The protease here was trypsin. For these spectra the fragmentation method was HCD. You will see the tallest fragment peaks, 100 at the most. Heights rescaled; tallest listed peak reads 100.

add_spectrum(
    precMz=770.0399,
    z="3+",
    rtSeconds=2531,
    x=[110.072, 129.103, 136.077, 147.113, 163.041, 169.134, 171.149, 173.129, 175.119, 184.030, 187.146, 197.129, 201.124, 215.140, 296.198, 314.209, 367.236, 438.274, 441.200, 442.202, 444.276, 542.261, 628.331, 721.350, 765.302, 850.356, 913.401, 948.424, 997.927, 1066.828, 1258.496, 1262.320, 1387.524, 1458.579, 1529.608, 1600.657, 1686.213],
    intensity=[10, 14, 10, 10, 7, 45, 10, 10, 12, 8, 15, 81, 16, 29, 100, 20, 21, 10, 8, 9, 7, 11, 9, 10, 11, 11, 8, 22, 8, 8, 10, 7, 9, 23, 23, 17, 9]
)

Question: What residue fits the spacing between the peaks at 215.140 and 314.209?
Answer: Subtraction gives 99.069, which matches the residue mass of valine (V) (99.068).

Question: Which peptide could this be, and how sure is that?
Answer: ITVVPVVAAAEDDDNEQHEEK - 0.99

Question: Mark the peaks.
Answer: [(110.072, "imm H"), (129.103, "y1-H2O"), (147.113, "y1"), (173.129, "int TV-CO"), (187.146, "a2"), (197.129, "b2-H2O"), (201.124, "int TV"), (215.140, "b2"), (296.198, "b3-H2O"), (314.209, "b3"), (367.236, "int PVVA"), (438.274, "int PVVAA"), (542.261, "y4"), (765.302, "y13²⁺"), (850.356, "y15²⁺"), (913.401, "y7"), (948.424, "y17²⁺"), (1258.496, "y10"), (1387.524, "y11"), (1458.579, "y12"), (1529.608, "y13"), (1600.657, "y14")]